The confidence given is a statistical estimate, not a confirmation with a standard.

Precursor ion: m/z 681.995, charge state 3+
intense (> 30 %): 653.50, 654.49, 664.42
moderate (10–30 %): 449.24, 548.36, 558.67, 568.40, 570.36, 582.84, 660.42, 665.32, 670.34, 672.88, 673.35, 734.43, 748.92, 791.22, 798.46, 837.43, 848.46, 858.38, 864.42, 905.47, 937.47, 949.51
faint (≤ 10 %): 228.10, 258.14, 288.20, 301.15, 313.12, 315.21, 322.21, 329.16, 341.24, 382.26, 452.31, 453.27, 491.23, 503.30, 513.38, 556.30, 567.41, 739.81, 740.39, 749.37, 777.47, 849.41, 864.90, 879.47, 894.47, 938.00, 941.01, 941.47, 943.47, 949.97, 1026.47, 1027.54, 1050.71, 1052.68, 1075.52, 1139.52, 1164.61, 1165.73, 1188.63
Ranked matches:
- GLDNYRGYSLGNWVC(cam)AAK, 99%
Chemical formula: C90H134N26O27S; Theoretical neutral mass: 2042.9632 Da; Share of listed intensity explained: 24%; Cleavages seen: 8 of 17; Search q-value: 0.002; Source protein: Lysozyme C (LYZ, P00698); Position in protein: 34-51; Species: Gallus gallus; Observed mass: 2042.963 Da; Peptide ends: one end was not made by the enzyme
Assigned peaks: {"y4+": 449.24, "y5+": 548.36, "y6+": 734.43, "y7+": 848.46, "y8+": 905.47, "y8++": 453.27, "y16++": 937.47, "b9+": 1026.47, "b10+": 1139.52, "b10++": 570.36, "b13++": 748.92, "b14++": 798.46, "b17++": 949.51, "b4-H2O+": 382.26, "y7+ isotope": 849.41, "b9+ isotope": 1027.54}

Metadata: The sample is from Acidithiobacillus caldus. Sample conditions: material: planktonic cells. Digestion of the proteins employed trypsin. The experiment used LTQ Orbitrap Elite as its mass spectrometer. MS2 resolution: low (0.5 m/z tolerance).